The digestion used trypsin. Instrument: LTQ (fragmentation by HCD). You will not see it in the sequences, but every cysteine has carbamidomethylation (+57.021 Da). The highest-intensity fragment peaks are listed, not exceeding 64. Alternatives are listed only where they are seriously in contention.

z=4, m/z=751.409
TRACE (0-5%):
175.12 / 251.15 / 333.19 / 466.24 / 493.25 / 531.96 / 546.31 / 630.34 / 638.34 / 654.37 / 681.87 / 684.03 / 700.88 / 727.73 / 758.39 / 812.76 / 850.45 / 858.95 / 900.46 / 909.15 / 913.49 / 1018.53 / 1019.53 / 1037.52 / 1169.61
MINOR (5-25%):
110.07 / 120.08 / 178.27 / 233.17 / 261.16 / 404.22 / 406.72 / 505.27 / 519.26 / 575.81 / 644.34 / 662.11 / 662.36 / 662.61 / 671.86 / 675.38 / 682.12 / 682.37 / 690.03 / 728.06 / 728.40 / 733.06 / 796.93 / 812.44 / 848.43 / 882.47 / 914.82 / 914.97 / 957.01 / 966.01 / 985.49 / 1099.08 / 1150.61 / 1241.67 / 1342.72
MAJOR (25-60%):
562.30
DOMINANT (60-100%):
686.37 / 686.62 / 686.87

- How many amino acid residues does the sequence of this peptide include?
  A total of 29 residues.

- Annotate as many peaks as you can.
  H immonium (110.07), F immonium (120.08), y1 (175.12), a2 (233.17), b2 (261.16), y8^2+ (406.72), y5 (505.27), int. PPITH (546.31), y6 (562.30), y26^4+ (662.11), y20^3+ (662.36), y14^2+ (671.86), y7 (675.38), y27^4+ (686.37), y27^4+ 13C (686.62), y27^4+ 13C2 (686.87), y15^2+ (728.40), y22^3+ (733.06), y16^2+ (796.93), y8 (812.44), y26^3+ (882.47), y9 (913.49), y27^3+ (914.82), y22^2+ (1099.08), y13 (1241.67), y14 (1342.72)

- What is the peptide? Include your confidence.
  FLPPITHPDAAHLHLTGTGLTHLGSAATR
Confidence: confident, 99%